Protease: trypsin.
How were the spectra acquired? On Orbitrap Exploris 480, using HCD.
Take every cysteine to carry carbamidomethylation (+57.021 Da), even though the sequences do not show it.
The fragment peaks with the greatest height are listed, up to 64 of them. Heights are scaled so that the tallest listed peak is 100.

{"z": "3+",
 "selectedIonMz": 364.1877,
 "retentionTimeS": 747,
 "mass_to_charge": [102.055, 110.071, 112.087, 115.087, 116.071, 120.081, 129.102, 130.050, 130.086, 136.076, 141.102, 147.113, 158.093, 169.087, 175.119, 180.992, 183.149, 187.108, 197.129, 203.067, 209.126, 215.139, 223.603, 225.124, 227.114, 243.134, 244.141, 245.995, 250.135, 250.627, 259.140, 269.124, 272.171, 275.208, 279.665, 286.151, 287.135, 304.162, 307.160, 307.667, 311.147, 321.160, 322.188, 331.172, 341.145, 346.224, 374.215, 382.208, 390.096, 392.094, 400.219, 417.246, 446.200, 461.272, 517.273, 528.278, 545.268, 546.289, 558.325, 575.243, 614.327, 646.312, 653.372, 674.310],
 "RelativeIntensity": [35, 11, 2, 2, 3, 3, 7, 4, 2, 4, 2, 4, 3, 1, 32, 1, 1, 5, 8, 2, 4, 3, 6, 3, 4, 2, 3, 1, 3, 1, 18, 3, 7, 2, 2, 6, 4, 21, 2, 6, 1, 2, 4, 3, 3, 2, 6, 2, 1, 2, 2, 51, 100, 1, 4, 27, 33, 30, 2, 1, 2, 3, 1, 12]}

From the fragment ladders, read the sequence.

With a charge of 3+, the precursor at m/z 364.1877 amounts to 1089.541 Da as a neutral molecule.

In the y series, reading runs from the C-terminus and begins at water plus a proton (19.018):
y1 175.119: +156.101 = R
y2 304.162: +129.043 = E
y3 417.246: +113.084 = L/I
y4 546.289: +129.043 = E
Final y -> MH+: 544.26 = a stretch that the mass alone does not identify

We read the b series from the N-terminus, starting from a proton (1.007):
b2 244.141: +243.134 = tentatively D + K, or R + S, order unknown
b3 331.172: +87.031 = S
b4 446.200: +115.028 = D
b5 545.268: +99.068 = V
b6 674.310: +129.042 = E
Last b ion to MH+ minus water: 398.23 = a stretch that the mass alone does not identify

Result: [243.134]SDVELER, incomplete where a mass is shown. Any L could be I.

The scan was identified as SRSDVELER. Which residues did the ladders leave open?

243.134: SR, 243.133 by calculation
The peptide's calculated mass is 1089.541 Da.

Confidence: 99%
Explained peaks: 102.055 = imm. E | 112.087 = imm. R-17 | 158.093 = y1-17 | 175.119 = y1 | 203.067 = internal SD | 209.126 = y3^2+ | 215.139 = internal EL-28 | 223.603 = b4^2+ | 225.124 = internal EL-18 | 227.114 = b2-17 | 243.134 = internal EL | 244.141 = b2 | 286.151 = y2-18 | 287.135 = y2-17 | 304.162 = y2 | 331.172 = b3 | 400.219 = y3-17 | 417.246 = y3 | 446.200 = b4 | 517.273 = a5 | 528.278 = y4-18 | 545.268 = b5 | 546.289 = y4 | 646.312 = a6 | 674.310 = b6